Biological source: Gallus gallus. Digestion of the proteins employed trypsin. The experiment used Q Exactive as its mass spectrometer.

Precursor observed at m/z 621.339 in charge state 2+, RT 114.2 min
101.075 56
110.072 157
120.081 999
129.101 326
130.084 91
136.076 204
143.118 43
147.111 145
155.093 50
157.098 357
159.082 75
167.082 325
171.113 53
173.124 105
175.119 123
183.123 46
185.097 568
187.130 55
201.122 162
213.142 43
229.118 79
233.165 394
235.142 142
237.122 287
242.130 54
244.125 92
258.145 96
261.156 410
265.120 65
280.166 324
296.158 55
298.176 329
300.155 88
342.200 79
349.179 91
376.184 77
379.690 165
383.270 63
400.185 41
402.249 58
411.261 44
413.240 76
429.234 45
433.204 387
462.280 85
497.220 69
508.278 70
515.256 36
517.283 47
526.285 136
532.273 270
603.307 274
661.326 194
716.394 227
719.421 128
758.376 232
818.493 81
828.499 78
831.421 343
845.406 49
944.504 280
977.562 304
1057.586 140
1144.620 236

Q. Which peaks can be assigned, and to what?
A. 147.11 [y1] | 261.16 [y2] | 376.18 [y3] | 433.20 [y4] | 532.27 [y5] | 603.31 [y6] | 716.39 [y7] | 831.42 [y8] | 944.50 [y9] | 1057.59 [y10] | 1144.62 [y11] | 298.18 [b3] | 411.26 [b4] | 526.29 [b5] | 129.10 [y1-H2O] | 130.08 [y1-NH3] | 167.08 [b2-H2O] | 280.17 [b3-H2O] | 508.28 [b5-H2O] | 157.10 [a2] | 143.12 [int. AV-CO] | 171.11 [int. AV] | 201.12 [int. SL] | 229.12 [int. LD] | 300.16 [int. DLA] | 342.20 [int. LLD] | 413.24 [int. LDLA] | 429.23 [int. SLLD]

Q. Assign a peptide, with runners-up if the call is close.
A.
#1 PSLLDLAVGDNK: 99%

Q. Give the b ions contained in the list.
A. b3, b4 and b5.